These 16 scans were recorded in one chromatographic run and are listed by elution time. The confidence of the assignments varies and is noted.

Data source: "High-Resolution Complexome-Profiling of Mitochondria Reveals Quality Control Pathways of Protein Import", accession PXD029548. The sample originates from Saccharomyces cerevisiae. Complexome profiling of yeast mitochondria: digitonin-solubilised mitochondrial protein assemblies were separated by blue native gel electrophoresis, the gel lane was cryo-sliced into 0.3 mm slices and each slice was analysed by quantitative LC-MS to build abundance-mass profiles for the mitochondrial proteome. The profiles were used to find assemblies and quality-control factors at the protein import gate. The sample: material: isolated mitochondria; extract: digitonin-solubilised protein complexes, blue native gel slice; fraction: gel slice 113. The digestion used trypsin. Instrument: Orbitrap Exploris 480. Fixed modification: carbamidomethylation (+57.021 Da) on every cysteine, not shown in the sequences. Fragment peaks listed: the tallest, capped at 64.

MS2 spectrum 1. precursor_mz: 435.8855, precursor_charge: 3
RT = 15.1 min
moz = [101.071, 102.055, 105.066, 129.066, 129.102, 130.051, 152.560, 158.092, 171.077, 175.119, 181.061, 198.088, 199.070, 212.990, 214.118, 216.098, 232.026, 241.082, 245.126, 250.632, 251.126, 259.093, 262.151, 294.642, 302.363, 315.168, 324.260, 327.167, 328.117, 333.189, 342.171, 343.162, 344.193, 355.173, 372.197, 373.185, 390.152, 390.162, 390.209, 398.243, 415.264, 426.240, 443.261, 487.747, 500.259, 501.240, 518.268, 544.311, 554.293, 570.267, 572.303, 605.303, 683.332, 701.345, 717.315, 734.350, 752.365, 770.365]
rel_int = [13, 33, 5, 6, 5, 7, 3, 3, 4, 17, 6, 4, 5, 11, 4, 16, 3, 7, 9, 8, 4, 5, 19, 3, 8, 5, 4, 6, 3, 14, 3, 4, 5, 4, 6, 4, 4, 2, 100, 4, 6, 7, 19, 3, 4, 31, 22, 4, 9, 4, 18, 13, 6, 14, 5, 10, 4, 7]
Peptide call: KTNVEESQGASR 0.99
Calculated monoisotopic mass: 1304.6321 Da
Precursor error: +2.0 ppm
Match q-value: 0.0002
Ions assigned: y1 (175.119) | y2 (262.151) | y3 (333.189) | y4 (390.209) | y5 (518.268) | y6 (605.303) | y7 (734.350) | b3 (344.193) | b4 (443.261) | b5 (572.303) | b6 (701.345) | y1-NH3 (158.092) | y2-NH3 (245.126) | y4-H2O (372.197) | y4-NH3 (373.185) | y5-H2O (500.259) | y5-NH3 (501.240) | y5-H2O++ (250.632) | y5-NH3++ (251.126) | y6-NH3++ (294.642) | y7-NH3 (717.315) | b3-NH3 (327.167) | b4-NH3 (426.240) | b5-H2O (554.293) | b6-H2O (683.332) | b6-H2O++ (342.171) | b7-H2O (770.365) | a4 (415.264) | a5 (544.311) | internal GA (129.066) | internal TN-H2O (198.088) | internal NV (214.118) | internal TN (216.098) | internal EE-H2O (241.082) | internal EE (259.093) | internal TNV (315.168) | internal NVE (343.162) | Q immonium (101.071) | E immonium (102.055)

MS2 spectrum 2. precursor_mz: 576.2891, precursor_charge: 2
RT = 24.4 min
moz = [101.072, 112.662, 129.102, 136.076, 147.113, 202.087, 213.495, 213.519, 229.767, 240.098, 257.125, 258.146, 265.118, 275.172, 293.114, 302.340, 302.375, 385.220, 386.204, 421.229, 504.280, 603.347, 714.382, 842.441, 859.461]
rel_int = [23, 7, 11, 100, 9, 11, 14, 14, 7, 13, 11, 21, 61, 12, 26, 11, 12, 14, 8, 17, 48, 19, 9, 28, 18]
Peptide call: YEQQVTQQK 0.99
Calculated monoisotopic mass: 1150.5619 Da
Precursor error: +1.6 ppm
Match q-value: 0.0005
Ions assigned: y1 (147.113) | y2 (275.172) | y4 (504.280) | y5 (603.347) | y7 (859.461) | b2 (293.114) | y1-H2O (129.102) | y2-NH3 (258.146) | y3-H2O (385.220) | y3-NH3 (386.204) | y6-NH3 (714.382) | y7-NH3 (842.441) | y7-H2O++ (421.229) | a2 (265.118) | internal QQ (257.125) | Q immonium (101.072) | Y immonium (136.076)

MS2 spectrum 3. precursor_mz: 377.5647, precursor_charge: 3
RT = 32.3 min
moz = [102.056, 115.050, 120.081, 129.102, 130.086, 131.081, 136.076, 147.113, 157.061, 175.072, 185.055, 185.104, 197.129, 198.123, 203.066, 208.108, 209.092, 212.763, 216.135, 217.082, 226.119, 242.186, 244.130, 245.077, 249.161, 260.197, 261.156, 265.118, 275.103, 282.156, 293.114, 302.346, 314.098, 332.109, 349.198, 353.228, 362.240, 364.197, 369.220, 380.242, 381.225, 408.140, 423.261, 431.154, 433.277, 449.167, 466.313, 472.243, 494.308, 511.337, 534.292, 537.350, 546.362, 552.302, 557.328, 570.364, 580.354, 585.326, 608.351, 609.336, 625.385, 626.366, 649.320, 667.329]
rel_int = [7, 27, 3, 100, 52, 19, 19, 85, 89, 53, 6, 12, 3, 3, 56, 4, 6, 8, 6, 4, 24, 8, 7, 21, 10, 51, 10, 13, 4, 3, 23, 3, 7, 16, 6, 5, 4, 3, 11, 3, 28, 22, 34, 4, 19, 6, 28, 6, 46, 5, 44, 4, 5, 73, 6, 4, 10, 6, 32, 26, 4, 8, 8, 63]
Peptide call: KVDELIASKK 0.90
Calculated monoisotopic mass: 1129.6707 Da
Precursor error: +1.4 ppm
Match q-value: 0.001
Ions assigned: y1 (147.113) | y3 (362.240) | y4 (433.277) | y5 (546.362) | b4 (472.243) | b5 (585.326) | y1-H2O (129.102) | y1-NH3 (130.086) | a5 (557.328) | E immonium (102.056)

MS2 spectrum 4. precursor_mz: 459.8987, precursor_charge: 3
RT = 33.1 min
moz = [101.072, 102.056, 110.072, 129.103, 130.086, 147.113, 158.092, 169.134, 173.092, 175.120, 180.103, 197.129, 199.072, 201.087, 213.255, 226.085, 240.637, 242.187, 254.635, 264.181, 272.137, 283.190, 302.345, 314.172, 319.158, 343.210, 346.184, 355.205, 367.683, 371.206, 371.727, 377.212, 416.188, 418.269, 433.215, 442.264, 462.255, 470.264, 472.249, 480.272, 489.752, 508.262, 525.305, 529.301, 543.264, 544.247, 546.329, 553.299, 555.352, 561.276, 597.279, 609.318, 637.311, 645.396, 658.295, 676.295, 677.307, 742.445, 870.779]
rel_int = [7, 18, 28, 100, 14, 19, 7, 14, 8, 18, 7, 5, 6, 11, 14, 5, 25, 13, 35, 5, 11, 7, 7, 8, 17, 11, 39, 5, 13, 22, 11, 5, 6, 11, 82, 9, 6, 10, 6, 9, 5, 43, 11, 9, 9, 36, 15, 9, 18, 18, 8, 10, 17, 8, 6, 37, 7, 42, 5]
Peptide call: LKAELM(ox)DQSGNR 0.99
Calculated monoisotopic mass: 1376.6718 Da
Precursor error: +1.8 ppm
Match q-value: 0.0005
Ions assigned: y1 (175.120) | y3 (346.184) | y4 (433.215) | y5 (561.276) | y6 (676.295) | b2 (242.187) | b4 (442.264) | b5 (555.352) | y1-NH3 (158.092) | y2-NH3 (272.137) | y4-NH3 (416.188) | y5-H2O (543.264) | y5-NH3 (544.247) | y6-H2O (658.295) | internal AEL (314.172) | Q immonium (101.072) | E immonium (102.056)

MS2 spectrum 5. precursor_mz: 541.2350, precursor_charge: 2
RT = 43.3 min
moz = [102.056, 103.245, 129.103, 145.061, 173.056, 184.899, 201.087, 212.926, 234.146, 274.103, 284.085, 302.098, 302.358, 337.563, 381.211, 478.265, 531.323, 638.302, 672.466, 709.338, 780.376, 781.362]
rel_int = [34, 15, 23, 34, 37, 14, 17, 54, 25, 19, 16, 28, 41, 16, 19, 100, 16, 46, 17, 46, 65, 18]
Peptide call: DGEAACPFSK 0.99
Calculated monoisotopic mass: 1080.4546 Da
Precursor error: +0.8 ppm
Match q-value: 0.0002
Ions assigned: y2 (234.146) | y3 (381.211) | y4 (478.265) | y5 (638.302) | y6 (709.338) | y7 (780.376) | b2 (173.056) | b3 (302.098) | y1-H2O (129.103) | b3-H2O (284.085) | a2 (145.061) | a3 (274.103) | internal EA (201.087) | E immonium (102.056)

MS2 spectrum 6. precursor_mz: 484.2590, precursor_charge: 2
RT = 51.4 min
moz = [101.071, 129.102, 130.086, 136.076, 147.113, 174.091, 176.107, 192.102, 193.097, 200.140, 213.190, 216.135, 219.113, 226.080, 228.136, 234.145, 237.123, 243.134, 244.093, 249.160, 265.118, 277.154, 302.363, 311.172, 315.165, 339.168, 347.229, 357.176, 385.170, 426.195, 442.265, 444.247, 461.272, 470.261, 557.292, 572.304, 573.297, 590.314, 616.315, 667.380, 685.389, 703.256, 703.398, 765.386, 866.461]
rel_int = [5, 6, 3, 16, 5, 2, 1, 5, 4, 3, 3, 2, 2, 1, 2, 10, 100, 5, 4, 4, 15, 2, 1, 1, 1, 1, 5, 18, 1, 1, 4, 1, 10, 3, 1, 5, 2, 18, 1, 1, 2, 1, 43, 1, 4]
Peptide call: TYIENLSK 0.99
Calculated monoisotopic mass: 966.5022 Da
Precursor error: +1.3 ppm
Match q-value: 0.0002
Ions assigned: y1 (147.113) | y2 (234.145) | y3 (347.229) | y4 (461.272) | y5 (590.314) | y6 (703.398) | y7 (866.461) | b2 (265.118) | y1-H2O (129.102) | y1-NH3 (130.086) | y2-H2O (216.135) | y4-NH3 (444.247) | y5-H2O (572.304) | y6-H2O (685.389) | a2 (237.123) | internal NL-CO (200.140) | internal EN-H2O (226.080) | internal NL (228.136) | internal IE (243.134) | internal EN (244.093) | internal YI-CO (249.160) | internal YI (277.154) | internal NLS (315.165) | internal IEN-H2O (339.168) | internal IEN (357.176) | internal IENL (470.261) | Y immonium (136.076)

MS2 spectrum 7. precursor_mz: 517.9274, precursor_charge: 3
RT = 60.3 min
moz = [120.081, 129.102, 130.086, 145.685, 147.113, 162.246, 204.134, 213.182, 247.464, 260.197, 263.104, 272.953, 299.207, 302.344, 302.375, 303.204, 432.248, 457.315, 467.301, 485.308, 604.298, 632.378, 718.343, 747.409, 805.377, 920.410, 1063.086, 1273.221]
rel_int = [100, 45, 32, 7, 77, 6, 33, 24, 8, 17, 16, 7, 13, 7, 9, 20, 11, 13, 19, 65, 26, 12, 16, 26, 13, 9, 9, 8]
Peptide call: KGISVFDSNGDEVGK 0.99
Calculated monoisotopic mass: 1550.7577 Da
Precursor error: +1.8 ppm
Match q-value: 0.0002
Ions assigned: y1 (147.113) | y2 (204.134) | y3 (303.204) | y4 (432.248) | y6 (604.298) | y7 (718.343) | y8 (805.377) | y9 (920.410) | b3 (299.207) | b5 (485.308) | b6 (632.378) | b7 (747.409) | y1-H2O (129.102) | y1-NH3 (130.086) | b5-H2O (467.301) | a5 (457.315) | internal FD (263.104) | F immonium (120.081)

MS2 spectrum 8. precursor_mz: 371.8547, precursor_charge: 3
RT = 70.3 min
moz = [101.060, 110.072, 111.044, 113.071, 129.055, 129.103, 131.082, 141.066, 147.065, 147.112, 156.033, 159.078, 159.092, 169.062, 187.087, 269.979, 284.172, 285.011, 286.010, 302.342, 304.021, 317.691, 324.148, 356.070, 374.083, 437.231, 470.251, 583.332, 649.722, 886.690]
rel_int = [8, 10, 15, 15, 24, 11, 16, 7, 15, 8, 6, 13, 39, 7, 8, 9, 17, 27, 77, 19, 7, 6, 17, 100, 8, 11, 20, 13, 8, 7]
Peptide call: GTEGWLWHK 0.99
Calculated monoisotopic mass: 1112.5403 Da
Precursor error: +1.7 ppm
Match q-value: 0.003
Ions assigned: y1 (147.112) | y2 (284.172) | y3 (470.251) | y4 (583.332) | b2 (159.078) | y1-H2O (129.103) | b2-H2O (141.066) | a2 (131.082) | internal LWH (437.231) | H immonium (110.072) | W immonium (159.092)

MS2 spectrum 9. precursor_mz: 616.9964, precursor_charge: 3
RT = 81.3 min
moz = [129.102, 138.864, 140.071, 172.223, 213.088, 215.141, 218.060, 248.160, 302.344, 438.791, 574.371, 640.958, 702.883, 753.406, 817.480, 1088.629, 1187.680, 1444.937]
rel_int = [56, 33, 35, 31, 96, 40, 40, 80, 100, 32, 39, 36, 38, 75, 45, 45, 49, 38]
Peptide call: ETLTGCVASIKDNIVTK 0.90
Calculated monoisotopic mass: 1847.9663 Da
Precursor error: +0.6 ppm
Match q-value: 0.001
Ions assigned: y2 (248.160) | y7 (817.480) | y10 (1088.629) | y11 (1187.680) | y13++ (702.883) | y14++ (753.406) | y1-H2O (129.102) | b2-H2O (213.088) | internal TL (215.141) | internal GC (218.060)

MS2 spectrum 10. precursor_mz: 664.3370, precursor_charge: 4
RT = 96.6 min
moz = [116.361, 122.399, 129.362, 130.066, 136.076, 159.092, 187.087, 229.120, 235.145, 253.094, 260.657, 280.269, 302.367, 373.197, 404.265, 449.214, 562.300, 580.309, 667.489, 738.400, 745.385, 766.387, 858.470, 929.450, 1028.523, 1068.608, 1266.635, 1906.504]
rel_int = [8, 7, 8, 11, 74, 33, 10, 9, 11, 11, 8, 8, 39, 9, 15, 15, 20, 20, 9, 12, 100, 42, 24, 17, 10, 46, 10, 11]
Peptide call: HDLTLWYVENNSNPLLPEDTKR 0.90
Calculated monoisotopic mass: 2653.3136 Da
Precursor error: +2.0 ppm
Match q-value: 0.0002
Ions assigned: y3 (404.265) | y6 (745.385) | y6++ (373.197) | y7 (858.470) | y9 (1068.608) | b2 (253.094) | b5 (580.309) | b6 (766.387) | b7 (929.450) | b8 (1028.523) | b4-H2O (449.214) | b5-H2O (562.300) | a6 (738.400) | internal DL (229.120) | Y immonium (136.076) | W immonium (159.092)

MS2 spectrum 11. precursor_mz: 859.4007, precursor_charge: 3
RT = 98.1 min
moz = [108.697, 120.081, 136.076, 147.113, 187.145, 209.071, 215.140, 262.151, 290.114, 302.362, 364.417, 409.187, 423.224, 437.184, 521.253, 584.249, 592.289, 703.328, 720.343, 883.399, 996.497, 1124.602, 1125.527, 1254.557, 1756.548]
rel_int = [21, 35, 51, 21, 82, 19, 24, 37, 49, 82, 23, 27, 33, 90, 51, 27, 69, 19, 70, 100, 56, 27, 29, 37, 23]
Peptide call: TIDYEGVESLSQEELYQACVSR 0.90
Calculated monoisotopic mass: 2575.1748 Da
Precursor error: +2.1 ppm
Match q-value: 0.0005
Ions assigned: y2 (262.151) | y4 (521.253) | y5 (592.289) | y6 (720.343) | y7 (883.399) | y8 (996.497) | y9 (1125.527) | y10 (1254.557) | b2 (215.140) | y6-NH3 (703.328) | a2 (187.145) | Y immonium (136.076)

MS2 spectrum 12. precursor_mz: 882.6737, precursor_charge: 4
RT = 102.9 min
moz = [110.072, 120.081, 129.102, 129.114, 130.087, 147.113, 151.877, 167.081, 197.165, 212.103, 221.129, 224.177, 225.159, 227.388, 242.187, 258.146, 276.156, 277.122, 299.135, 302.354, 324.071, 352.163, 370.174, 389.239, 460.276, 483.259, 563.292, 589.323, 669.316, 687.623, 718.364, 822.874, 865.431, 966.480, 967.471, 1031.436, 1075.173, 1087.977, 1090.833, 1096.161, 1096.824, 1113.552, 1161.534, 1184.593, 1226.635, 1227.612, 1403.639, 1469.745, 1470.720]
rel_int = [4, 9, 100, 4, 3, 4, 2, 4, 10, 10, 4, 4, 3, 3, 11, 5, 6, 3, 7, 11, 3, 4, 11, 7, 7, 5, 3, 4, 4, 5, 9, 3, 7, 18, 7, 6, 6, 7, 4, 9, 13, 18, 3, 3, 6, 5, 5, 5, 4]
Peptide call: KIPNSAIADM(ox)EKEWYHENELFTFEEALEK 0.90
Calculated monoisotopic mass: 3526.6603 Da
Precursor error: +1.5 ppm
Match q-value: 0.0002
Ions assigned: y1 (147.113) | y2 (276.156) | y3 (389.239) | y4 (460.276) | y5 (589.323) | y6 (718.364) | y7 (865.431) | y8 (966.480) | y9 (1113.552) | y10 (1226.635) | y27+++ (1096.161) | b2 (242.187) | y1-H2O (129.102) | y1-NH3 (130.087) | y2-H2O (258.146) | b2-H2O (224.177) | b2-NH3 (225.159) | internal PNS (299.135) | internal PNSA (370.174) | internal PNSAI (483.259) | H immonium (110.072) | F immonium (120.081)

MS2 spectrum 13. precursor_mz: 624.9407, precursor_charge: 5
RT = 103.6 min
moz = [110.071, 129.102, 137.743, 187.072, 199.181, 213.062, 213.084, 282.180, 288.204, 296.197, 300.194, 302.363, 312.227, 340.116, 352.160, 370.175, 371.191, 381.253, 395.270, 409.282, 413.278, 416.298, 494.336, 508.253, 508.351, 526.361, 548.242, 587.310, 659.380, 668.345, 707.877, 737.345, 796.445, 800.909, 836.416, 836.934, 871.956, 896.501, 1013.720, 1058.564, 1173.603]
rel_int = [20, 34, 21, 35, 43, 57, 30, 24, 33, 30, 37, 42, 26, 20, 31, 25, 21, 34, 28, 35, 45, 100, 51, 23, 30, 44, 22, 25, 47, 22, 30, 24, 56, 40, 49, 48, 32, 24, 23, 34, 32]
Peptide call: LLSIVVVGGGPTGVEAAGELQDYVHQDLRK 0.90
Calculated monoisotopic mass: 3119.6615 Da
Precursor error: +1.8 ppm
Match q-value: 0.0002
Ions assigned: y3 (416.298) | y5 (659.380) | y6 (796.445) | y8 (1058.564) | y9 (1173.603) | y9++ (587.310) | y11++ (707.877) | y13++ (800.909) | y14++ (836.416) | y15++ (871.956) | b5 (526.361) | y1-H2O (129.102) | b3-H2O (296.197) | b4-H2O (409.282) | b5-H2O (508.351) | a2 (199.181) | internal GE (187.072) | internal SIV-H2O (282.180) | internal SIV (300.194) | internal IVV (312.227) | internal ELQ (371.191) | internal LSIV (413.278) | H immonium (110.071)

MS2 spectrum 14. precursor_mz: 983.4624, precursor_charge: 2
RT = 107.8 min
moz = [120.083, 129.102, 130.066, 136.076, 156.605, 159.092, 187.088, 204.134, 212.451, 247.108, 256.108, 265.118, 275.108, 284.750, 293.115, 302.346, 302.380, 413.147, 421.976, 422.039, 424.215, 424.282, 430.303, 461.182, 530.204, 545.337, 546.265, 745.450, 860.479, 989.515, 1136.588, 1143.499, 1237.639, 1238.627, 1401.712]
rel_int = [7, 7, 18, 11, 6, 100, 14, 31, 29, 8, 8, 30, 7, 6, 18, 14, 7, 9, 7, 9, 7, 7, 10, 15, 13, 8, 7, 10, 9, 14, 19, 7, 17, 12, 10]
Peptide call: EYWSYTFEDSLDLLGK 0.99
Calculated monoisotopic mass: 1964.9044 Da
Precursor error: +3.0 ppm
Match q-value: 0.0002
Ions assigned: y2 (204.134) | y4 (430.303) | y5 (545.337) | y7 (745.450) | y8 (860.479) | y9 (989.515) | y10 (1136.588) | y11 (1237.639) | b2 (293.115) | y1-H2O (129.102) | b2-H2O (275.108) | b3-H2O (461.182) | a2 (265.118) | F immonium (120.083) | Y immonium (136.076) | W immonium (159.092)

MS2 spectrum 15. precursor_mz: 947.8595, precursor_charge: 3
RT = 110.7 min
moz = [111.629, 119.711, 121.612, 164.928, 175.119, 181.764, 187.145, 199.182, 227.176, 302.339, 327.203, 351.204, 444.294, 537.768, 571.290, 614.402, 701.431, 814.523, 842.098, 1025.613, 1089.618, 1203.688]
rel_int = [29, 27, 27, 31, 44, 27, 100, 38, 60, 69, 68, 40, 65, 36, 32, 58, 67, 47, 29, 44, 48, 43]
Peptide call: TLPTKPEMQSQLVSVLQM(ox)LSGLGLVR 0.55
Ions assigned: y1 (175.119) | y4 (444.294) | y6 (614.402) | y7 (701.431) | y8 (814.523) | y10 (1089.618) | y10-CH4SO (1025.613) | a2 (187.145) | internal PTK (327.203)

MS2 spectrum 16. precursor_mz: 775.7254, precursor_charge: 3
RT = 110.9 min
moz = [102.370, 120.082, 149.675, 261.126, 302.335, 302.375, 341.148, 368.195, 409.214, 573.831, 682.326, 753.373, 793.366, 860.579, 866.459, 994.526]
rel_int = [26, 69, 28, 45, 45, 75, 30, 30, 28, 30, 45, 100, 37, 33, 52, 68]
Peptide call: ELDPENIFPYIQLACLAYR 0.90
Calculated monoisotopic mass: 2324.1511 Da
Precursor error: +1.4 ppm
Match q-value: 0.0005
Ions assigned: y3 (409.214) | y5 (682.326) | y6 (753.373) | y7 (866.459) | y8 (994.526) | b7-H2O (793.366) | internal PY (261.126) | internal PEN (341.148) | F immonium (120.082)